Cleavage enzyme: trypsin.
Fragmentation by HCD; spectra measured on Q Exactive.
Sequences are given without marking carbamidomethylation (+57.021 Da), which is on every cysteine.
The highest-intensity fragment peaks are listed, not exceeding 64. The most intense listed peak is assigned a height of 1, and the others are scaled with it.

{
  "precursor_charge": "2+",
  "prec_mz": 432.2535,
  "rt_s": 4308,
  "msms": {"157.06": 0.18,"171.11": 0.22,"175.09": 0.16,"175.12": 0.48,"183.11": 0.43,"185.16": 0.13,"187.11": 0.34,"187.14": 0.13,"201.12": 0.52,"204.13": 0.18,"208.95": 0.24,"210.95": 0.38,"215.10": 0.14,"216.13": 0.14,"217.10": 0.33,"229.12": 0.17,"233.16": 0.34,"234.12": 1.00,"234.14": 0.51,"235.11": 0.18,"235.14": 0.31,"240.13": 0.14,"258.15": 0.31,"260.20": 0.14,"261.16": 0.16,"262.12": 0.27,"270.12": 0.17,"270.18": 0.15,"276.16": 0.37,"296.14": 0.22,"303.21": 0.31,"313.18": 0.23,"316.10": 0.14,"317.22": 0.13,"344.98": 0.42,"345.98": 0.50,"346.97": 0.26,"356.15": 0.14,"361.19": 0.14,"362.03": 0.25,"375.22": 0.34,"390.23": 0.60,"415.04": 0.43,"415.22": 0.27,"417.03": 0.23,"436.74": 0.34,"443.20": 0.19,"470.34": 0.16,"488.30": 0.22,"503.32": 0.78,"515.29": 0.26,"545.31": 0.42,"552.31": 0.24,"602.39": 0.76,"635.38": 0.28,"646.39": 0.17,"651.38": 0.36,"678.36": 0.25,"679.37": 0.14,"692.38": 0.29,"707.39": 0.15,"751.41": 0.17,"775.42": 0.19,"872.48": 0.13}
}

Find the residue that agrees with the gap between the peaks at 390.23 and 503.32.
gap=113.09; residue=leucine or isoleucine (L/I); residue mass=113.08

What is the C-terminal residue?
K (lysine).

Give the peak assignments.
[(187.11, "y4-NH3++"), (216.13, "y2-H2O"), (234.12, "a2"), (234.14, "y2"), (262.12, "b2"), (270.18, "internal VIG"), (361.19, "b3"), (390.23, "y4"), (503.32, "y5"), (602.39, "y6")]

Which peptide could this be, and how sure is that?
NFVIGVSK (0.99)

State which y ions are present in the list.
y2, y4, y5 and y6.

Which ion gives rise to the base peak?
Peak m/z 234.12 -> a2: the first 2 residues (NF), charge 1+, minus CO.

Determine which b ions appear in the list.
b2 and b3.